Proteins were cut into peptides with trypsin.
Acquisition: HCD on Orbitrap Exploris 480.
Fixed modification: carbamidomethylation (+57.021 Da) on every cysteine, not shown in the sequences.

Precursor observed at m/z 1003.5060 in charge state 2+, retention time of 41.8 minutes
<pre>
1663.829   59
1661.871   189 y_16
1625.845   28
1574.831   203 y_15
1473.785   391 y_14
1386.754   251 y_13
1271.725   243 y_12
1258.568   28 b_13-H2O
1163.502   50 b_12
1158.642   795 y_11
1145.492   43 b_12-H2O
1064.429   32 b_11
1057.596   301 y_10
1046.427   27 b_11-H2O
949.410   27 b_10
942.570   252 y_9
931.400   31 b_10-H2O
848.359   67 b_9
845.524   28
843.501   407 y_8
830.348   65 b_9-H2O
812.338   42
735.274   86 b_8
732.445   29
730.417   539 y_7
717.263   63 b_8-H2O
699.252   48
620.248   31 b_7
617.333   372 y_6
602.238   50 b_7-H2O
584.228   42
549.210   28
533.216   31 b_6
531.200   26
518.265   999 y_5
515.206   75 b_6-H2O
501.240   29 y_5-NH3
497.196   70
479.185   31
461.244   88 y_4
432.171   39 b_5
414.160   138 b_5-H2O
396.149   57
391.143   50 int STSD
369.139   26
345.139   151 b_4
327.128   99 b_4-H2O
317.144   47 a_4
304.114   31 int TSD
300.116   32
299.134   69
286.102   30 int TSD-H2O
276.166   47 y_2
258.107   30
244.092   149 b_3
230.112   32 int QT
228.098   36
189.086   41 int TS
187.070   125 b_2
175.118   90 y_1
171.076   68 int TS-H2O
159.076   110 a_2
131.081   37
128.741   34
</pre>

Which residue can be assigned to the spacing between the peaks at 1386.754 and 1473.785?
Subtraction gives 87.031, which matches the residue mass of serine (S) (87.032).

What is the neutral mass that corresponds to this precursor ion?
2004.997 Da, from (m/z − 1.00728) × 2.

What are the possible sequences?
#1 DAGTSTSDITDVILVGGQTR | 0.99